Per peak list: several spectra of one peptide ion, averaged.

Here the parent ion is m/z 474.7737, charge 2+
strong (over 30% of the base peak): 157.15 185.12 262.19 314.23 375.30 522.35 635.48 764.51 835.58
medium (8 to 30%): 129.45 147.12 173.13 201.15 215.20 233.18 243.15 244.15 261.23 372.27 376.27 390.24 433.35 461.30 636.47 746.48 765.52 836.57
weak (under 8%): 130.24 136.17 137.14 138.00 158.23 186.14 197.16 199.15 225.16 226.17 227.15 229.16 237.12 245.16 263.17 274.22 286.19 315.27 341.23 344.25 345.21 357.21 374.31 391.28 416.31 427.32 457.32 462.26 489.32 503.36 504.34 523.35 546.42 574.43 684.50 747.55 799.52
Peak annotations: 147.12 -> y1 +K; 262.19 -> y2 +D; 375.30 -> y3 +I; 522.35 -> y4 +F; 635.48 -> y5 +L; 764.51 -> y6 +E; 835.58 -> y7 +A; 185.12 -> b2 +LA; 314.23 -> b3 +E; 427.32 -> b4 +L; 574.43 -> b5 +F; 357.21 -> y3-H2O; 504.34 -> y4-H2O; 746.48 -> y6-H2O; 157.15 -> a2; 286.19 -> a3; 546.42 -> a5; 523.35 -> y4 M+1; 636.47 -> y5 M+1; 747.55 -> y6-H2O M+1; 765.52 -> y6 M+1; 836.57 -> y7 M+1
Top hit: LAELFIDK - very strong
Modified residues: none; Calculated monoisotopic mass: 947.5328 Da; Share of listed intensity explained: 65%; Backbone bonds with an ion: 7 of 7; Order not shown by the fragments: none

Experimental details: The sample is from Zea mays. Peptides were fragmented with HCD. Fragment masses are of low resolution, good to about 0.5 m/z.